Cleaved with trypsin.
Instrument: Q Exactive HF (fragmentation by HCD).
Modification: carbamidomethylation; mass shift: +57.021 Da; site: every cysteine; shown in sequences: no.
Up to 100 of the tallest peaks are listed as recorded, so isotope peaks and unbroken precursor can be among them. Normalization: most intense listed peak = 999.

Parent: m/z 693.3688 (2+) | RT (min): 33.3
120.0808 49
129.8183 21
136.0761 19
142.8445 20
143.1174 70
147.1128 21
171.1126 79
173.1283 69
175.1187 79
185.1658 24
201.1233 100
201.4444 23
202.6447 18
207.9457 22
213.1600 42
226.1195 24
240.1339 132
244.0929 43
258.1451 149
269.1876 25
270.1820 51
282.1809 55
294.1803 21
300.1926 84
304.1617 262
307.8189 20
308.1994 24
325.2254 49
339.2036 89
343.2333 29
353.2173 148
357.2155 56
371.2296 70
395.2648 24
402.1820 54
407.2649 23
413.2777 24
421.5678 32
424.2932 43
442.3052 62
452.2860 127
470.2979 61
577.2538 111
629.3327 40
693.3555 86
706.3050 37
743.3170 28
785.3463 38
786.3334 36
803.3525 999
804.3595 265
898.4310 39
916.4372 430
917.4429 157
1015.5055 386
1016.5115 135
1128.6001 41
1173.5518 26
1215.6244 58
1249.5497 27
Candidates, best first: {"GISIVLPEGTDER": "99%"}
Monoisotopic mass: 1384.7198 Da
Error: +2.3 ppm
Observed mass: 1384.723 Da
Residues whose order the peaks leave open: G1-I2, G9-D11
Annotated peaks:
ion	m/z
y1	175.1187
y2	304.1617
y5	577.2538
y6	706.3050
y7	803.3525
y7++	402.1820
y8	916.4372
y9	1015.5055
y10	1128.6001
y11	1215.6244
b2	171.1126
b3	258.1451
b4	371.2296
b5	470.2979
y7-H2O	785.3463
y7-NH3	786.3334
y8-H2O	898.4310
b3-H2O	240.1339
b4-H2O	353.2173
b5-H2O	452.2860
a2	143.1174
a4	343.2333
a5	442.3052
int(IS-CO)	173.1283
int(IV-CO)	185.1658
int(IS)	201.1233
int(IV)	213.1600
int(SIV-H2O)	282.1809
int(SIV)	300.1926
int(ISIV)	413.2777
y7 M+1	804.3595
y8 M+1	917.4429
y9 M+1	1016.5115